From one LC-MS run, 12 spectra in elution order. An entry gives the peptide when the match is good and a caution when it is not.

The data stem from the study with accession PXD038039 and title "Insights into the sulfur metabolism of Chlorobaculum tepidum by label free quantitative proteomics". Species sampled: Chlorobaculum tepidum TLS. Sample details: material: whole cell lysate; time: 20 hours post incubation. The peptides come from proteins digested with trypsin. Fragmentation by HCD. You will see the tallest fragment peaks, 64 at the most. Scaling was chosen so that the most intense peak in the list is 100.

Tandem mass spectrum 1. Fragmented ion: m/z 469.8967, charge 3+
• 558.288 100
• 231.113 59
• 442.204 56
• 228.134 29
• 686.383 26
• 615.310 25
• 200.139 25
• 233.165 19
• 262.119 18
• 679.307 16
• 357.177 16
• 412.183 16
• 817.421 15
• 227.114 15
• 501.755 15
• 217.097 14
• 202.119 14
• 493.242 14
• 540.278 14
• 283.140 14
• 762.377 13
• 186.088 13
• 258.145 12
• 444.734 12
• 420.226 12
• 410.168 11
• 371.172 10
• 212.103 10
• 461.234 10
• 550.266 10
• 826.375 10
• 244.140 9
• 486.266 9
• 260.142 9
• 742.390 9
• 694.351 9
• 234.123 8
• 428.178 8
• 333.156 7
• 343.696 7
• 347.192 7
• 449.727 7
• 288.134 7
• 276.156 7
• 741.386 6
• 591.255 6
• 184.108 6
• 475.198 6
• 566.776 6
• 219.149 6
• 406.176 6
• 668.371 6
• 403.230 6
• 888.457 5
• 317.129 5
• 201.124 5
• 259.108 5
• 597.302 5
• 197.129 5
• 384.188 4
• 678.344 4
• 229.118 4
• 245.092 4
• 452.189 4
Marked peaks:
y2 +EK: 276.16
y3 +A: 347.19
y4 +N: 461.23
y5 +P: 558.29
y6 +K: 686.38
y6(2+): 343.70
y7 +M: 817.42
y8 +A: 888.46
y8(2+): 444.73
y9(2+) +N: 501.76
b2 +[-18.0106]-EF: 259.11
b3 +F: 406.18
b5 +NA: 591.26
y2-H2O: 258.15
y5-H2O: 540.28
y6-H2O: 668.37
y9-NH3(2+): 493.24
a2: 231.11
internal-PNA: 283.14
internal-NAM: 317.13
internal-FNA: 333.16
internal-PNAE: 412.18
First choice: [-18.0106]-EFFNAMKPNAEK, 70%; something else, 30%

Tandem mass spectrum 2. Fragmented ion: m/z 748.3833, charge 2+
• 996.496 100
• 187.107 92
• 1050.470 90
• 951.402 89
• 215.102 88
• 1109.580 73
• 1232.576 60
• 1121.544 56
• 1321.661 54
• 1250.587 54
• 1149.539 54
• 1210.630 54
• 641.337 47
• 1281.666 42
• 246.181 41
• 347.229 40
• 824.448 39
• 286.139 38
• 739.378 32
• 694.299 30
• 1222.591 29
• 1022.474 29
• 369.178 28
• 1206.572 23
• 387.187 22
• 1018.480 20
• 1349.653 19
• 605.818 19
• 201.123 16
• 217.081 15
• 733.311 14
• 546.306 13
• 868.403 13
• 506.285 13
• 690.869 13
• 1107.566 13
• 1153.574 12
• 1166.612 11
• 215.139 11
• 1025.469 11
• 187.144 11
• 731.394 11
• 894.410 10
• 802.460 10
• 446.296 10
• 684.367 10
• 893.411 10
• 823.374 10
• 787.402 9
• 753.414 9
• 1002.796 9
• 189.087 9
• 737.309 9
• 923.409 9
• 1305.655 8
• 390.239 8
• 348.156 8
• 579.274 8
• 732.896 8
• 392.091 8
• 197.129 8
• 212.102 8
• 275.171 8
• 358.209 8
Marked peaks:
y2 +VK: 246.18
y3 +T: 347.23
y4 +V: 446.30
y7 +GE[+21.9819]V: 753.41
y8 +A: 824.45
y10 +GD: 996.50
y11 +L: 1109.58
y12 +T: 1210.63
y12(2+): 605.82
y13 +A: 1281.67
y13(2+): 641.34
y14(2+) +V: 690.87
b2 +DV: 215.10
b3 +A: 286.14
b4 +T: 387.19
b10: 951.40
b11 +V: 1050.47
b12 +V: 1149.54
b13 +T: 1250.59
b14 +V: 1349.65
b4-H2O: 369.18
b13-H2O: 1232.58
a2: 187.11
a10: 923.41
a11: 1022.47
a12: 1121.54
a13: 1222.59
a14: 1321.66
prec-H2O(2+): 739.38
internal-TL-CO: 187.14
internal-TL-H2O: 197.13
internal-VT: 201.12
internal-TL: 215.14
First choice: DVATLGDAGEVVTVK + a sodium ion in place of a proton (+21.982 Da) (site open), 90%

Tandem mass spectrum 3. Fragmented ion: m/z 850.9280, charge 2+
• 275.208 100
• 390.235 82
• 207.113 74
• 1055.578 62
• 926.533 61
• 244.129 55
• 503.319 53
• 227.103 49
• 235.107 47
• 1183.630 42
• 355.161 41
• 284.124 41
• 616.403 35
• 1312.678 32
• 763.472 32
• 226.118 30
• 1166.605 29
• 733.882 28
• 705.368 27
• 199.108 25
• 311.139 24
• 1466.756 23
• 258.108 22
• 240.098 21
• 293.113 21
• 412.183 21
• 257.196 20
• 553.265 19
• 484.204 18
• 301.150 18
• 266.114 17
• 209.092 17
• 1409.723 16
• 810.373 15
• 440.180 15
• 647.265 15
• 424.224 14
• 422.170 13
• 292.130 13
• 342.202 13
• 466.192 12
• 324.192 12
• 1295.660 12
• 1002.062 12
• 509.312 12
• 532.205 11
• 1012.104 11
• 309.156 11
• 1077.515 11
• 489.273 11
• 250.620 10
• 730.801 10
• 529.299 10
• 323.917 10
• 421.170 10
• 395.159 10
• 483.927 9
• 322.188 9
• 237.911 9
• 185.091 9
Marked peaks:
y2 +KK: 275.21
y3 +D: 390.24
y4 +I: 503.32
y5 +L: 616.40
y6 +F: 763.47
y7 +Y: 926.53
y8 +E: 1055.58
y9 +Q: 1183.63
y10 +E: 1312.68
y11 +P: 1409.72
y11(2+): 705.37
y12 +G: 1466.76
y12(2+): 733.88
b2 +YA: 235.11
b3 +G: 292.13
y2-H2O: 257.20
y9-NH3: 1166.61
y10-NH3: 1295.66
a2: 207.11
internal-PE-CO: 199.11
internal-PE-H2O: 209.09
internal-AGP: 226.12
internal-PE: 227.10
internal-EQ-H2O: 240.10
internal-DK: 244.13
internal-EQ: 258.11
internal-GPE-H2O: 266.11
internal-GPE: 284.12
internal-EY: 293.11
internal-YF: 311.14
internal-LID: 342.20
internal-PEQ: 355.16
internal-GPEQ: 412.18
internal-QEY: 421.17
internal-EYF-H2O: 422.17
internal-YFL: 424.22
internal-EYF: 440.18
internal-PEQE: 484.20
internal-FLID: 489.27
internal-EYFL: 553.27
internal-PEQEY: 647.27
First choice: YAGPEQEYFLIDKK, 99%

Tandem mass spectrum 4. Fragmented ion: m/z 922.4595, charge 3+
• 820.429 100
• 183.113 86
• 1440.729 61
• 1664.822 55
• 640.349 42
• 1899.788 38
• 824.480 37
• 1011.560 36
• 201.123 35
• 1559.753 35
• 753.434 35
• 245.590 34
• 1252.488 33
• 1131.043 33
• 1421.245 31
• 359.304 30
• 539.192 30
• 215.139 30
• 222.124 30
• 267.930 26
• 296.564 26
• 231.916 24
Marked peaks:
y5: 640.35
y6 +L: 753.43
y12: 1440.73
y14 +SH: 1664.82
b2 +VT: 201.12
y20-NH3(2+): 1131.04
b2-H2O: 183.11
internal-LT: 215.14
First choice: VTATN[+0.9840]GDQTVISHSQTNWALNLTHR, 80%; something else, 20%

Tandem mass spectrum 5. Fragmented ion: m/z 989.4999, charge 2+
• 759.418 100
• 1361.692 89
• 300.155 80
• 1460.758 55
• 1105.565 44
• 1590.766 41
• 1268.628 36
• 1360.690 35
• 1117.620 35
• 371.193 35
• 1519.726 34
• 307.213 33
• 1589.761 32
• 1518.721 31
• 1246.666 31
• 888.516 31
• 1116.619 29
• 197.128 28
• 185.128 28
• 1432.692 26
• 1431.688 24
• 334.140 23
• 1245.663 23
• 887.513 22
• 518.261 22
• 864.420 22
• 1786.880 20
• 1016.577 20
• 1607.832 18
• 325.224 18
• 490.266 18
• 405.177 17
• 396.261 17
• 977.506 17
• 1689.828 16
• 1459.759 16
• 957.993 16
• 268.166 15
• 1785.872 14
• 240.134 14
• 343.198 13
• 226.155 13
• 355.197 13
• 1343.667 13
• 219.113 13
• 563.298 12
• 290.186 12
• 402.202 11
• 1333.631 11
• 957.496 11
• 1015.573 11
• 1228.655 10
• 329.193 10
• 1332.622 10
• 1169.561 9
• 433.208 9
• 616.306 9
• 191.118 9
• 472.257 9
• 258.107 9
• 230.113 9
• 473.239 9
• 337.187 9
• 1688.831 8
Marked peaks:
y5: 563.30
y7 +PV: 759.42
y8 +K: 887.51
y9 +Q: 1015.57
y10 +T: 1116.62
y11 +E: 1245.66
y12 +D: 1360.69
y13 +V: 1459.76
b2 +AL: 185.13
b3 +D: 300.16
b4 +A: 371.19
b5 +F: 518.26
y12-NH3: 1343.67
b17-NH3: 1785.87
a4: 343.20
a5: 490.27
internal-KPV: 325.22
internal-DAF: 334.14
internal-PVTG: 355.20
internal-DAFV: 433.21
y8 isotope: 888.52
y9 isotope: 1016.58
y10 isotope: 1117.62
y11 isotope: 1246.67
y12 isotope: 1361.69
y13 isotope: 1460.76
b17-NH3 isotope: 1786.88
First choice: ALDAFVDETQKPVTGMVR at M+1, 50%; something else, 50%

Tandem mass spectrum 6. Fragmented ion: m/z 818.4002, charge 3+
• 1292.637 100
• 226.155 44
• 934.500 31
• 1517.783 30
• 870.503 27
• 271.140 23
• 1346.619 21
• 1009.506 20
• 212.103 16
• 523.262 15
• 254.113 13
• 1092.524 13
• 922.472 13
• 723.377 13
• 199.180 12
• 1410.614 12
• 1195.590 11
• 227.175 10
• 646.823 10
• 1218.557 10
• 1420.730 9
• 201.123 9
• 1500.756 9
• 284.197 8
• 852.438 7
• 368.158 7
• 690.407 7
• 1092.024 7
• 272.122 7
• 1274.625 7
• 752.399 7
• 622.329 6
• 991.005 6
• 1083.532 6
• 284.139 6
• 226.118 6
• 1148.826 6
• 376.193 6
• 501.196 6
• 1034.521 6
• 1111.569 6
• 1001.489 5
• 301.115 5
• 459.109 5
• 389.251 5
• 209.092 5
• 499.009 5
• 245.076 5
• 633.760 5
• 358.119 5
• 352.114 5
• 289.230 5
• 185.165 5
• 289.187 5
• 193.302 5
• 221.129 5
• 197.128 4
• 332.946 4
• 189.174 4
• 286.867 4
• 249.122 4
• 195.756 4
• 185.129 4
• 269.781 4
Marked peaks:
y3 +SNR: 376.19
y4 +F: 523.26
y5 +V: 622.33
y6 +T: 723.38
y8 +AQ: 922.47
y9 +S: 1009.51
y10 +W: 1195.59
y11 +P: 1292.64
y11(2+): 646.82
y12 +K: 1420.73
y13 +P: 1517.78
y18(2+): 991.01
y19(2+) +S: 1034.52
y20(2+) +D: 1092.02
b3 +NGV: 271.14
y11-H2O: 1274.63
y13-NH3: 1500.76
b3-NH3: 254.11
b4-H2O: 368.16
internal-TV: 201.12
internal-TF-CO: 221.13
internal-PK: 226.16
internal-TF: 249.12
internal-GVD: 272.12
internal-PW: 284.14
y20(2+) isotope: 1092.52
First choice: NGVDSGTGTFPKPWSAQTVFSNR, 99%

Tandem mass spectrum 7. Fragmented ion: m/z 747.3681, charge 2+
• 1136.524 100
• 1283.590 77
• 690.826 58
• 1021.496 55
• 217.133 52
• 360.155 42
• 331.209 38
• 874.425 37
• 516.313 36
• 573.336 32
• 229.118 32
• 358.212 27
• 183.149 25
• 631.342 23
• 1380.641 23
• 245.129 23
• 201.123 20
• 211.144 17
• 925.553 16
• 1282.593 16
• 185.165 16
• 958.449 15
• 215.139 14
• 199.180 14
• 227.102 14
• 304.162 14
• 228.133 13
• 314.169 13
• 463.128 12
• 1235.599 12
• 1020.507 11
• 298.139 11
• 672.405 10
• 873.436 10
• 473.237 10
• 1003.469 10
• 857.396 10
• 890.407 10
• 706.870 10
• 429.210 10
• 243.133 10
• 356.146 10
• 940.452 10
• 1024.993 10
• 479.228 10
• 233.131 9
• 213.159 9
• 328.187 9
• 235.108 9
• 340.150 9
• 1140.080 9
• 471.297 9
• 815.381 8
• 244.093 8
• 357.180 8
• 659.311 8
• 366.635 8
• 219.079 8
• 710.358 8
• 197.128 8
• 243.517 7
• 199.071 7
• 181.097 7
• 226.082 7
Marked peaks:
y2 +ER: 304.16
y4 +VI: 516.31
y5 +D: 631.34
y7 +QN[+0.9840]: 874.43
y8 +F: 1021.50
y9 +D: 1136.52
y10 +F: 1283.59
y11 +P: 1380.64
y11(2+): 690.83
b2 +IP: 211.14
b3 +F: 358.21
b4 +D: 473.24
y7-NH3: 857.40
a2: 183.15
internal-VI-CO: 185.17
internal-VI: 213.16
internal-IE-CO: 215.14
internal-PF-CO: 217.13
internal-IE: 243.13
internal-QN[+0.9840]: 244.09
internal-PF: 245.13
internal-DVI: 328.19
internal-PFD: 360.16
First choice: IPFDFQN[+0.9840]DVIER, 85%; IPFDFQ[+0.9840]NDVIER, 10%

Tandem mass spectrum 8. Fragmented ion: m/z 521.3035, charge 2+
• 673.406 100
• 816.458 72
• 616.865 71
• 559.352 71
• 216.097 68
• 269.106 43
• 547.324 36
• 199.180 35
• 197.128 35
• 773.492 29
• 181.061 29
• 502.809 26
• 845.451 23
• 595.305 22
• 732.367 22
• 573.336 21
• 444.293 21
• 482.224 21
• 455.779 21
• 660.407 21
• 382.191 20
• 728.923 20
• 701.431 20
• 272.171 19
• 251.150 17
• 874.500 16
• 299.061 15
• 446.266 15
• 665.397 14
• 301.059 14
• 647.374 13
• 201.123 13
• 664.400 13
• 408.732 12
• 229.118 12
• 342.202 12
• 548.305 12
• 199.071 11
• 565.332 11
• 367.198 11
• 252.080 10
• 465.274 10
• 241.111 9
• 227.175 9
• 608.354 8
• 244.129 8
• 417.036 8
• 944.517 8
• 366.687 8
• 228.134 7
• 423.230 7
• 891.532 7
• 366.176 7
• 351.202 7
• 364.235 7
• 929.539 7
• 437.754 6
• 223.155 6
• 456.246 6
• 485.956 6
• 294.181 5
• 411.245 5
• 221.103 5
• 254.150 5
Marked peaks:
y2 +FK: 294.18
y3 +G: 351.20
y5 +PV: 547.32
y6 +L: 660.41
y7 +L: 773.49
y8(2+) +H: 455.78
b2 +MH: 269.11
b3 +L: 382.19
a2: 241.11
First choice: MHLLPVGFK, 90%

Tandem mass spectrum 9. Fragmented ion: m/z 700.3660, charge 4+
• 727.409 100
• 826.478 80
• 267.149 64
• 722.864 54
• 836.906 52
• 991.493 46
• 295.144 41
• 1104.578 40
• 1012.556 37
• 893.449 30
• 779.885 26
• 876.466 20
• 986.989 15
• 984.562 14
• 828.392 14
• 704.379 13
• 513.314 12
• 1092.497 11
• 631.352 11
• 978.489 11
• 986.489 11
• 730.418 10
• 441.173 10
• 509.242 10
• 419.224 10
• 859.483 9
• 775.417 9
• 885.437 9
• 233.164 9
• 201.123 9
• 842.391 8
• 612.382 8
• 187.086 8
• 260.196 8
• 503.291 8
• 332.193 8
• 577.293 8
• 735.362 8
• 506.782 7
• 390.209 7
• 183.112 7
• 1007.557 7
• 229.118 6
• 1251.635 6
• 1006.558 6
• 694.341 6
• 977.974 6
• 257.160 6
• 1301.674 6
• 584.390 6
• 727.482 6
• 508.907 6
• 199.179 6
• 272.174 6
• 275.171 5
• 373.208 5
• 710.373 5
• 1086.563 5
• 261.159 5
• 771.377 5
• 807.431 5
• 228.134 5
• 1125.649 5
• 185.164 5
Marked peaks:
y2 +QK: 275.17
y3 +G: 332.19
y4 +S: 419.22
y6 +GT: 577.29
y8 +AS: 735.36
y11 +PME: 1092.50
y14(2+) +PVR: 722.86
y15(2+) +N: 779.89
y16(2+) +N: 836.91
y17(2+) +L: 893.45
y18(2+) +W: 986.49
b5: 513.31
b5(2+): 257.16
b6 +V: 612.38
b7 +D: 727.41
b8 +V: 826.48
b9 +W: 1012.56
b9(2+): 506.78
b10 +L: 1125.65
y15-NH3(2+): 771.38
y16-NH3(2+): 828.39
y18-NH3(2+): 977.97
a6: 584.39
a9: 984.56
internal-LN: 228.13
y18(2+) isotope: 986.99
First choice: RLVSGVDVWLNNPVRPMEASGTSGQK at M+1, 99%

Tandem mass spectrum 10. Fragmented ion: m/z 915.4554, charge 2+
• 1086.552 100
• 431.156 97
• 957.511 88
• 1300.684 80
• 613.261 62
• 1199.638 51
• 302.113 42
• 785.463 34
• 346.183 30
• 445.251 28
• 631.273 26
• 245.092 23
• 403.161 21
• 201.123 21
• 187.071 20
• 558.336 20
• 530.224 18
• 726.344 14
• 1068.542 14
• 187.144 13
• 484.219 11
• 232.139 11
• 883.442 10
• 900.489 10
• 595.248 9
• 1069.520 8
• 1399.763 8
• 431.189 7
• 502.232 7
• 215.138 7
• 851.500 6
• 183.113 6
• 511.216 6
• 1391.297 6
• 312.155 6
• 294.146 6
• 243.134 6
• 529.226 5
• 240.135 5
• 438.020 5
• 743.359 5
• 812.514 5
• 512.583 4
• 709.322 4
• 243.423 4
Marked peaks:
y2 +GR: 232.14
y3 +N: 346.18
y4 +V: 445.25
y5 +I: 558.34
y7 +NL: 785.46
y8 +D: 900.49
y9 +G: 957.51
y10 +E: 1086.55
y11 +I: 1199.64
y12 +T: 1300.68
y13 +V: 1399.76
b2 +FN[-17.0265]: 245.09
b3 +G: 302.11
b4 +E: 431.16
b5 +V: 530.22
b6 +T: 631.27
y10-H2O: 1068.54
y10-NH3: 1069.52
b6-H2O: 613.26
b7-H2O: 726.34
a4: 403.16
a5: 502.23
internal-VT-H2O: 183.11
internal-GE: 187.07
internal-TI-CO: 187.14
internal-VT: 201.12
internal-TI: 215.14
internal-IE: 243.13
First choice: FN[-17.0265]GEVTIEGDNLIVNGR, 75%; something else, 25%

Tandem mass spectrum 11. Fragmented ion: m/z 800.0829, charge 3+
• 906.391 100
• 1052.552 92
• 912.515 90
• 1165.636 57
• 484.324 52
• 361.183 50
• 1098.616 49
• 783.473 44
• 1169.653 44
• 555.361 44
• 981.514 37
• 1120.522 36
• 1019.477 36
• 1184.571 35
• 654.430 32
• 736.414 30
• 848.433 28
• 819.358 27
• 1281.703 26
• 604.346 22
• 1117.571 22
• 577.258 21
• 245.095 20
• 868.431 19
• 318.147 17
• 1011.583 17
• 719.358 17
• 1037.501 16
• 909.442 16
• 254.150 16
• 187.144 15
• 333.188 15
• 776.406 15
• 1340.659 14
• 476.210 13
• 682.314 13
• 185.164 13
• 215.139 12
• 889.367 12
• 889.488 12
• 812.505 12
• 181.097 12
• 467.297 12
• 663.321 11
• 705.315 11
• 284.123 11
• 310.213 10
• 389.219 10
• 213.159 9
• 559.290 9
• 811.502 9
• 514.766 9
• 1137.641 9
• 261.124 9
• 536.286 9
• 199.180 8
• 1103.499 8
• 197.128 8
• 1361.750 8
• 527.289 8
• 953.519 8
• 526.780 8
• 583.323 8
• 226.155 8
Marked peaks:
y3 +GER: 361.18
y3(2+): 181.10
y4 +D: 476.21
y5 +T: 577.26
y6 +Q: 705.32
y7 +N: 819.36
y8 +S: 906.39
y9 +L: 1019.48
y10 +T: 1120.52
b7: 868.43
b8 +L: 981.51
b9 +A: 1052.55
b9(2+): 526.78
b10 +L: 1165.64
b10(2+): 583.32
y8-NH3: 889.37
y10-NH3: 1103.50
b12-H2O: 1361.75
a8: 953.52
a10: 1137.64
First choice: YILHTH[+15.9949]SLALLTLSNQTDGER, 45%; YILH[+15.9949]THSLALLTLSNQTDGER, 25%; something else, 30%

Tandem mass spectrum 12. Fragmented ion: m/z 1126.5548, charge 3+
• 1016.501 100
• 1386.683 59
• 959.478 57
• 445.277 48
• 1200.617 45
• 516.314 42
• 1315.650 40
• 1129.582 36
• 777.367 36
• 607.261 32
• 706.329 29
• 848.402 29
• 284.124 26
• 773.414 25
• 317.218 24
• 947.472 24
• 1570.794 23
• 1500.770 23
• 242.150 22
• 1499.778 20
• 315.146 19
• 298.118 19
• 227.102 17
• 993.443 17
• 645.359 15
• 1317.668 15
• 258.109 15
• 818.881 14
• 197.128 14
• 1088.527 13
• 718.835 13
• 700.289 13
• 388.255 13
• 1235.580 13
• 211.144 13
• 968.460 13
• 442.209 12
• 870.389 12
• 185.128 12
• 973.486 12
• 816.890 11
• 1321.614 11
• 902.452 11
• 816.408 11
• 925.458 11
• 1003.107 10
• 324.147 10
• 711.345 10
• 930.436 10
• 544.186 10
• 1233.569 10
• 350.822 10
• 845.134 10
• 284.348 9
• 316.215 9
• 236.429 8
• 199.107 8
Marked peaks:
y3 +GLK: 317.22
y4 +A: 388.26
y5 +G: 445.28
y6 +A: 516.31
y7 +E: 645.36
y8 +Q: 773.41
y9 +E: 902.45
y10 +G: 959.48
y11 +G: 1016.50
y12 +L: 1129.58
y13 +A: 1200.62
y14 +D: 1315.65
y15 +A: 1386.68
y16 +L: 1499.78
y17 +A: 1570.79
b3 +GLA: 242.15
b7: 711.35
b8 +H: 848.40
b9 +V: 947.47
b20(2+): 1088.53
b17-NH3(2+): 930.44
internal-LA: 185.13
internal-PE-CO: 199.11
internal-PE: 227.10
internal-EQ: 258.11
internal-PEG: 284.12
internal-WQ: 315.15
internal-WH: 324.15
internal-PEGWH: 607.26
internal-PEGWHV: 706.33
y16 isotope: 1500.77
First choice: GLAPEGWHVATDKEWQALADALGGEQEAGAGLK at M+2, 95%